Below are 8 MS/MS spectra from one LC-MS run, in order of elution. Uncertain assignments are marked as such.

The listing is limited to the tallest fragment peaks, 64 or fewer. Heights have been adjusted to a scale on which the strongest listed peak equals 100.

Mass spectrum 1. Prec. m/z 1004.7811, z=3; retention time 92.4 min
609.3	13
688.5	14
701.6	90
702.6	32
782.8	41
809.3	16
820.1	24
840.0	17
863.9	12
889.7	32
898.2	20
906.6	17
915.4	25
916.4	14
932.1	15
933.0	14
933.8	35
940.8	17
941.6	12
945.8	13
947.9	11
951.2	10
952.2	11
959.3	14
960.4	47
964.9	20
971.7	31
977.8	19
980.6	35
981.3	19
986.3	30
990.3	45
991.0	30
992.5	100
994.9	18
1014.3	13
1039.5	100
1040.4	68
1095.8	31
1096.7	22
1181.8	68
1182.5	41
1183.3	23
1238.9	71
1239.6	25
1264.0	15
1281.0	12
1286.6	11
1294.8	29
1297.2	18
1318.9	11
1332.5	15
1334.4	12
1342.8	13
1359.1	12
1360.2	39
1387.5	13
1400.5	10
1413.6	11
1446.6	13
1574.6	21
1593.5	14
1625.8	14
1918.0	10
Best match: EYLENGNIVNSVNYPNCSMGVCNSVHR
ID confidence: high
Matched intensity: 9%
Source protein: D-3-phosphoglycerate dehydrogenase (CPZ25_016590, A0A4P9CDB3)
Taxon: Eubacterium maltosivorans
Order taken from the database: E1-E4, G6-N10, S11-V12, Y14-R27
Fragment matches:
609.3	13	unknown
688.5	14	unknown
701.6	90	unknown
702.6	32	unknown
782.8	41	unknown
809.3	16	unknown
820.1	24	unknown
840.0	17	unknown
863.9	12	unknown
889.7	32	unknown
898.2	20	unknown
906.6	17	unknown
915.4	25	b8-H2O
916.4	14	unknown
932.1	15	unknown
933.0	14	unknown
933.8	35	y17++
940.8	17	unknown
941.6	12	unknown
945.8	13	unknown
947.9	11	unknown
951.2	10	unknown
952.2	11	unknown
959.3	14	unknown
960.4	47	unknown
964.9	20	unknown
971.7	31	unknown
977.8	19	unknown
980.6	35	unknown
981.3	19	unknown
986.3	30	unknown
990.3	45	unknown
991.0	30	unknown
992.5	100	unknown
994.9	18	unknown
1014.3	13	unknown
1039.5	100	unknown
1040.4	68	unknown
1095.8	31	unknown
1096.7	22	unknown
1181.8	68	unknown
1182.5	41	y22++
1183.3	23	unknown
1238.9	71	unknown
1239.6	25	y23++
1264.0	15	unknown
1281.0	12	unknown
1286.6	11	unknown
1294.8	29	unknown
1297.2	18	unknown
1318.9	11	unknown
1332.5	15	b12
1334.4	12	unknown
1342.8	13	unknown
1359.1	12	unknown
1360.2	39	unknown
1387.5	13	unknown
1400.5	10	unknown
1413.6	11	unknown
1446.6	13	b13
1574.6	21	unknown
1593.5	14	unknown
1625.8	14	unknown
1918.0	10	unknown

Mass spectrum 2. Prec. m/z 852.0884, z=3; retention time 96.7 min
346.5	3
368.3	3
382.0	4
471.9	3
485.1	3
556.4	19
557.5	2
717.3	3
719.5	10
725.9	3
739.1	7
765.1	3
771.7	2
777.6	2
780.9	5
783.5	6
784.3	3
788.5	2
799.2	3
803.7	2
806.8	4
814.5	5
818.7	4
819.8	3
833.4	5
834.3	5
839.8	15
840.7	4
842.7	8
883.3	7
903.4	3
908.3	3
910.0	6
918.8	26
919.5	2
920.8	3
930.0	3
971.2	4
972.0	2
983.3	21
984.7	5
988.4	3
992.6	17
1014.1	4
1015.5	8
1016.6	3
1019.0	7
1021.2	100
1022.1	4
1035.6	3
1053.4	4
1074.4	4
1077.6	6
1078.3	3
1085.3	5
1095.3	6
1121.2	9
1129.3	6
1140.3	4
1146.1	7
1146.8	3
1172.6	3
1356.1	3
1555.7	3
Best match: LAQSIGFAEADPTADIEGYDVSRK with an M+1 precursor
ID confidence: high
Matched intensity: 46%
Source protein: Homoserine dehydrogenase (CPZ25_007910, A0A4P9C982)
Taxon: Eubacterium maltosivorans
Order taken from the database: L1-Q3, E9-A10, P12-K24
Fragment matches:
346.5	3	unknown
368.3	3	unknown
382.0	4	unknown
471.9	3	unknown
485.1	3	unknown
556.4	19	unknown
557.5	2	unknown
717.3	3	unknown
719.5	10	unknown
725.9	3	y13++
739.1	7	unknown
765.1	3	unknown
771.7	2	unknown
777.6	2	unknown
780.9	5	unknown
783.5	6	y14++
784.3	3	unknown
788.5	2	b8
799.2	3	unknown
803.7	2	unknown
806.8	4	unknown
814.5	5	unknown
818.7	4	unknown
819.8	3	unknown
833.4	5	unknown
834.3	5	unknown
839.8	15	unknown
840.7	4	unknown
842.7	8	unknown
883.3	7	y16++
903.4	3	unknown
908.3	3	unknown
910.0	6	unknown
918.8	26	y17++
919.5	2	unknown
920.8	3	unknown
930.0	3	unknown
971.2	4	unknown
972.0	2	unknown
983.3	21	y18-H2O++
984.7	5	unknown
988.4	3	b10
992.6	17	y18++
1014.1	4	unknown
1015.5	8	unknown
1016.6	3	unknown
1019.0	7	unknown
1021.2	100	y19++
1022.1	4	unknown
1035.6	3	unknown
1053.4	4	unknown
1074.4	4	unknown
1077.6	6	y20++
1078.3	3	unknown
1085.3	5	unknown
1095.3	6	unknown
1121.2	9	y21++
1129.3	6	unknown
1140.3	4	unknown
1146.1	7	unknown
1146.8	3	unknown
1172.6	3	unknown
1356.1	3	unknown
1555.7	3	unknown

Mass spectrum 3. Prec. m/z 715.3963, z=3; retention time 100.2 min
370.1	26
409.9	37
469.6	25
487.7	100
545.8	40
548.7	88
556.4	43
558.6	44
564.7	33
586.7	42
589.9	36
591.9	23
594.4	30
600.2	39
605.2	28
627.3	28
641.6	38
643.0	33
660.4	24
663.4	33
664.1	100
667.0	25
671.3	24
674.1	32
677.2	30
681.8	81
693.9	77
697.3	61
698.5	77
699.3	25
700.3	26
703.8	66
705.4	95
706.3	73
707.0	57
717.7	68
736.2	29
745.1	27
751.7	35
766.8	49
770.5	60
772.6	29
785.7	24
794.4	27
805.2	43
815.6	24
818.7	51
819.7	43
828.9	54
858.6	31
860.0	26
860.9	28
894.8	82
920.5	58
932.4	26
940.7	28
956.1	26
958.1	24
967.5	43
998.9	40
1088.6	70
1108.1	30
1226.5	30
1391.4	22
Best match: AGTSRSPLWVGGGVIFAPKSR with an M+1 precursor
ID confidence: high
Matched intensity: 15%
Source protein: Large ribosomal subunit protein uL4 (rplD, A0A4P9C855)
Taxon: Eubacterium maltosivorans
Order taken from the database: A1-L8, G11-V14, A17-R21
Fragment matches:
370.1	26	unknown
409.9	37	unknown
469.6	25	unknown
487.7	100	unknown
545.8	40	unknown
548.7	88	unknown
556.4	43	unknown
558.6	44	y5
564.7	33	unknown
586.7	42	unknown
589.9	36	unknown
591.9	23	unknown
594.4	30	y12++
600.2	39	unknown
605.2	28	b13-H2O++
627.3	28	unknown
641.6	38	unknown
643.0	33	unknown
660.4	24	unknown
663.4	33	b14++
664.1	100	unknown
667.0	25	unknown
671.3	24	unknown
674.1	32	unknown
677.2	30	unknown
681.8	81	unknown
693.9	77	unknown
697.3	61	unknown
698.5	77	unknown
699.3	25	unknown
700.3	26	unknown
703.8	66	unknown
705.4	95	y6
706.3	73	unknown
707.0	57	unknown
717.7	68	unknown
736.2	29	unknown
745.1	27	unknown
751.7	35	unknown
766.8	49	unknown
770.5	60	b8
772.6	29	unknown
785.7	24	unknown
794.4	27	unknown
805.2	43	unknown
815.6	24	unknown
818.7	51	y7
819.7	43	unknown
828.9	54	unknown
858.6	31	unknown
860.0	26	unknown
860.9	28	unknown
894.8	82	unknown
920.5	58	unknown
932.4	26	unknown
940.7	28	unknown
956.1	26	unknown
958.1	24	unknown
967.5	43	unknown
998.9	40	unknown
1088.6	70	y11
1108.1	30	unknown
1226.5	30	unknown
1391.4	22	unknown

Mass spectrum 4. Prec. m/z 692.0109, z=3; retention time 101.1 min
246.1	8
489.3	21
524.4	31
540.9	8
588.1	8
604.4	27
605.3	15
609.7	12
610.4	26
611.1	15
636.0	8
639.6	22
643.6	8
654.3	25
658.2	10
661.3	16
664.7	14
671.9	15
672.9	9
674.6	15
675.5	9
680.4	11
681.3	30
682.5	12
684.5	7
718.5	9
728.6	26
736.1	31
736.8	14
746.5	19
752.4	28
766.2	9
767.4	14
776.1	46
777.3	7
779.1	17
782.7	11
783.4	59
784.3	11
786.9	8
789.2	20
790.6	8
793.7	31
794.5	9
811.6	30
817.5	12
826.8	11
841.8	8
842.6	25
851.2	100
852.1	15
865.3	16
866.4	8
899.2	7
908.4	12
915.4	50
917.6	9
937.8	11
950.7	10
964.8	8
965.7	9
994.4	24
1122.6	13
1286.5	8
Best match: NMKDN(+0.98)GKYQEILDTYIK
ID confidence: very high
Matched intensity: 45%
Source protein: Glutamine ABC transporter substrate-binding protein (CPZ25_009665, A0A2A5TCN8)
Taxon: Eubacterium maltosivorans
Order taken from the database: E10-I11
Fragment matches:
246.1	8	b2
489.3	21	b4
524.4	31	y4
540.9	8	b9++
588.1	8	unknown
604.4	27	b5
605.3	15	unknown
609.7	12	unknown
610.4	26	unknown
611.1	15	unknown
636.0	8	unknown
639.6	22	unknown
643.6	8	y10++ or b16+++
654.3	25	y16+++
658.2	10	unknown
661.3	16	b6
664.7	14	unknown
671.9	15	unknown
672.9	9	unknown
674.6	15	unknown
675.5	9	unknown
680.4	11	unknown
681.3	30	unknown
682.5	12	unknown
684.5	7	unknown
718.5	9	b12++
728.6	26	unknown
736.1	31	y12++
736.8	14	unknown
746.5	19	unknown
752.4	28	y6
766.2	9	unknown
767.4	14	unknown
776.1	46	b13++
777.3	7	unknown
779.1	17	unknown
782.7	11	unknown
783.4	59	unknown
784.3	11	unknown
786.9	8	unknown
789.2	20	b7
790.6	8	unknown
793.7	31	y13++
794.5	9	unknown
811.6	30	unknown
817.5	12	b14-H2O++
826.8	11	b14++
841.8	8	unknown
842.6	25	unknown
851.2	100	y14++
852.1	15	unknown
865.3	16	unknown
866.4	8	unknown
899.2	7	b15-H2O++
908.4	12	b15++
915.4	50	y15++
917.6	9	unknown
937.8	11	unknown
950.7	10	unknown
964.8	8	b16++
965.7	9	unknown
994.4	24	unknown
1122.6	13	y9
1286.5	8	unknown

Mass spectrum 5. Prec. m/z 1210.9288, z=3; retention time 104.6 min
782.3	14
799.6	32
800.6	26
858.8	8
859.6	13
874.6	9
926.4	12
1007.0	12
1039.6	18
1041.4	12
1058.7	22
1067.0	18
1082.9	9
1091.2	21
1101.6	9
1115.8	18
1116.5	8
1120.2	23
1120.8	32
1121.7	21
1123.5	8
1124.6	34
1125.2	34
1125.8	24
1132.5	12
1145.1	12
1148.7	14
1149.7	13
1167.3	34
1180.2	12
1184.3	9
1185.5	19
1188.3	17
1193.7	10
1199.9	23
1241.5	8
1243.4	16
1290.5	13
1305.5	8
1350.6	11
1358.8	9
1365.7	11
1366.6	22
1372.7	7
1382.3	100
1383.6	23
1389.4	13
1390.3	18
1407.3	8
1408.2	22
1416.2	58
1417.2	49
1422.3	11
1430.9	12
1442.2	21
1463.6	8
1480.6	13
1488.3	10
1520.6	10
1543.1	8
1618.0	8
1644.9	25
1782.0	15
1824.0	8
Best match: SALANAENNHNMDPEKLYIDQIYADQ(+0.98)GPTLKR
ID confidence: low
Competing matches: SALANAENNHNMDPEKLYIDQIYADQGPTLKR with an M+1 precursor [very low]
Fragment matches for the first candidate:
782.3	14	y7-H2O
799.6	32	unknown
800.6	26	unknown
858.8	8	unknown
859.6	13	unknown
874.6	9	unknown
926.4	12	unknown
1007.0	12	b18++
1039.6	18	unknown
1041.4	12	unknown
1058.7	22	unknown
1067.0	18	unknown
1082.9	9	unknown
1091.2	21	unknown
1101.6	9	unknown
1115.8	18	unknown
1116.5	8	unknown
1120.2	23	unknown
1120.8	32	b20++
1121.7	21	unknown
1123.5	8	unknown
1124.6	34	unknown
1125.2	34	y19++
1125.8	24	unknown
1132.5	12	unknown
1145.1	12	unknown
1148.7	14	unknown
1149.7	13	unknown
1167.3	34	unknown
1180.2	12	unknown
1184.3	9	unknown
1185.5	19	unknown
1188.3	17	unknown
1193.7	10	unknown
1199.9	23	unknown
1241.5	8	b22++
1243.4	16	unknown
1290.5	13	unknown
1305.5	8	y22++
1350.6	11	unknown
1358.8	9	b24++
1365.7	11	unknown
1366.6	22	unknown
1372.7	7	y12-H2O
1382.3	100	b13
1383.6	23	unknown
1389.4	13	unknown
1390.3	18	y12
1407.3	8	unknown
1408.2	22	unknown
1416.2	58	b25++
1417.2	49	unknown
1422.3	11	unknown
1430.9	12	y24++
1442.2	21	unknown
1463.6	8	unknown
1480.6	13	b26++
1488.3	10	unknown
1520.6	10	unknown
1543.1	8	y26-H2O++
1618.0	8	unknown
1644.9	25	y28++
1782.0	15	y15
1824.0	8	unknown

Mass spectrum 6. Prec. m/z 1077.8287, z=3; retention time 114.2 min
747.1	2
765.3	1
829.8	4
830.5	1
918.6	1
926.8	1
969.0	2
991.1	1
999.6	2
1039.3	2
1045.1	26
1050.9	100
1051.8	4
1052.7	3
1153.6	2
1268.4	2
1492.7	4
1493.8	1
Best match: WAEALREMSGRLEEM(+15.99)PGEEGYPAYLSSR with an M+1 precursor
ID confidence: low
Competing matches: WAEALREM(+15.99)SGRLEEMPGEEGYPAYLSSR with an M+1 precursor [very low]
Fragment matches for the first candidate:
747.1	2	unknown
765.3	1	unknown
829.8	4	unknown
830.5	1	unknown
918.6	1	unknown
926.8	1	unknown
969.0	2	unknown
991.1	1	unknown
999.6	2	unknown
1039.3	2	unknown
1045.1	26	b18++
1050.9	100	y18++
1051.8	4	unknown
1052.7	3	unknown
1153.6	2	unknown
1268.4	2	unknown
1492.7	4	unknown
1493.8	1	unknown

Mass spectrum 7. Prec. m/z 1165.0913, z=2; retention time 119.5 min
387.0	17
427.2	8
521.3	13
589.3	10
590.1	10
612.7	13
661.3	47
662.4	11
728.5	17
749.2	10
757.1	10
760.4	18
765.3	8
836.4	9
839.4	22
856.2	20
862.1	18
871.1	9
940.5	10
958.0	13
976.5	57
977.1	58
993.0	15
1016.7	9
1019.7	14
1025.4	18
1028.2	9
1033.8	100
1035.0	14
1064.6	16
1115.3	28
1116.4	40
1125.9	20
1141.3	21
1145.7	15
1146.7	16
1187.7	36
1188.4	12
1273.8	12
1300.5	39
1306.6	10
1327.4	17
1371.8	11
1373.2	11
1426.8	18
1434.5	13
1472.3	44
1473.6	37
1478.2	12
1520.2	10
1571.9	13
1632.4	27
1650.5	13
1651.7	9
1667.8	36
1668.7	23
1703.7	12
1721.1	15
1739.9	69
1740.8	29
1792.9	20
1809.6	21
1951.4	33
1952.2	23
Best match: VYNPDPAVTALADQLVAANEEK with an M+1 precursor
ID confidence: very high
Matched intensity: 56%
Source protein: Bifunctional metallophosphatase/5'-nucleotidase (CPZ25_017185, A0A4P9CBG0)
Taxon: Eubacterium maltosivorans
Order taken from the database: V1-Y2, P4-D5, P6-A7, Q14-L15, N19-K22
Fragment matches:
387.0	17	y3-H2O
427.2	8	unknown
521.3	13	unknown
589.3	10	b5
590.1	10	y5
612.7	13	unknown
661.3	47	y6
662.4	11	y6 isotope
728.5	17	unknown
749.2	10	unknown
757.1	10	b7
760.4	18	y7
765.3	8	unknown
836.4	9	unknown
839.4	22	b8-NH3
856.2	20	b8
862.1	18	unknown
871.1	9	unknown
940.5	10	b9-NH3
958.0	13	unknown
976.5	57	y19++
977.1	58	unknown
993.0	15	unknown
1016.7	9	unknown
1019.7	14	unknown
1025.4	18	unknown
1028.2	9	b10
1033.8	100	y20++
1035.0	14	unknown
1064.6	16	unknown
1115.3	28	unknown
1116.4	40	y10
1125.9	20	unknown
1141.3	21	b11
1145.7	15	unknown
1146.7	16	unknown
1187.7	36	y11
1188.4	12	unknown
1273.8	12	unknown
1300.5	39	y12
1306.6	10	unknown
1327.4	17	b13
1371.8	11	y13
1373.2	11	unknown
1426.8	18	unknown
1434.5	13	unknown
1472.3	44	y14
1473.6	37	unknown
1478.2	12	unknown
1520.2	10	unknown
1571.9	13	y15
1632.4	27	unknown
1650.5	13	unknown
1651.7	9	unknown
1667.8	36	b16
1668.7	23	b16 isotope
1703.7	12	unknown
1721.1	15	unknown
1739.9	69	y17
1740.8	29	y17 isotope
1792.9	20	b18-NH3
1809.6	21	b18
1951.4	33	unknown
1952.2	23	unknown

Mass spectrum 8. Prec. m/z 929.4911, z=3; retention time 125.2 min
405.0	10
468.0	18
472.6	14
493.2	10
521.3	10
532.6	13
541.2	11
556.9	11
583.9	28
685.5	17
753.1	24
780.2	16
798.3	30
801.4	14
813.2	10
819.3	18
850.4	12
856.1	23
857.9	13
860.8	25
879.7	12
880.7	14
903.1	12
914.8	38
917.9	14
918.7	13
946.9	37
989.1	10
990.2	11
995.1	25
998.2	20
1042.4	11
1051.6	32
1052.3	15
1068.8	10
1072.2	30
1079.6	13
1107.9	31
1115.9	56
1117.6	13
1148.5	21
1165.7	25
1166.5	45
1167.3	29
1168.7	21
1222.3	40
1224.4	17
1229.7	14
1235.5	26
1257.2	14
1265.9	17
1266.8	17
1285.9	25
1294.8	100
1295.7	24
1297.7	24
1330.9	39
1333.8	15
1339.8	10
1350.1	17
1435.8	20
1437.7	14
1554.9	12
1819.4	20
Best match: PTGSLTQLVAVVEGTVTADQVNEAMKK
ID confidence: high
Matched intensity: 34%
Source protein: Glyceraldehyde-3-phosphate dehydrogenase (gap, A0A4P9CD46)
Taxon: Eubacterium maltosivorans
Order taken from the database: P1-T2, L5-T6, V9-V11, E13-Q20, V21-K27
Fragment matches:
405.0	10	unknown
468.0	18	unknown
472.6	14	unknown
493.2	10	unknown
521.3	10	unknown
532.6	13	unknown
541.2	11	y15+++
556.9	11	unknown
583.9	28	b12++
685.5	17	unknown
753.1	24	unknown
780.2	16	unknown
798.3	30	b8
801.4	14	y7-H2O
813.2	10	unknown
819.3	18	y7
850.4	12	unknown
856.1	23	unknown
857.9	13	unknown
860.8	25	y16++
879.7	12	unknown
880.7	14	unknown
903.1	12	unknown
914.8	38	unknown
917.9	14	unknown
918.7	13	unknown
946.9	37	unknown
989.1	10	unknown
990.2	11	unknown
995.1	25	y19++
998.2	20	unknown
1042.4	11	unknown
1051.6	32	y20++
1052.3	15	unknown
1068.8	10	unknown
1072.2	30	unknown
1079.6	13	unknown
1107.9	31	unknown
1115.9	56	y21++
1117.6	13	unknown
1148.5	21	b12-H2O
1165.7	25	unknown
1166.5	45	b12 or y22++
1167.3	29	unknown
1168.7	21	unknown
1222.3	40	y23++
1224.4	17	unknown
1229.7	14	unknown
1235.5	26	unknown
1257.2	14	unknown
1265.9	17	y24++
1266.8	17	unknown
1285.9	25	unknown
1294.8	100	y25++
1295.7	24	unknown
1297.7	24	unknown
1330.9	39	unknown
1333.8	15	unknown
1339.8	10	unknown
1350.1	17	unknown
1435.8	20	unknown
1437.7	14	unknown
1554.9	12	unknown
1819.4	20	unknown

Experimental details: The material is from Eubacterium maltosivorans. Cells harvested at late exponential phase; in-stage-tip preparation with DTT reduction, acrylamide alkylation, on-tip trypsin digestion on C18 membranes; nanoLC-MS/MS on an LTQ-Orbitrap XL. Digest: trypsin. The method of fragmentation was CID. Fragment m/z values are accurate only to about 0.5.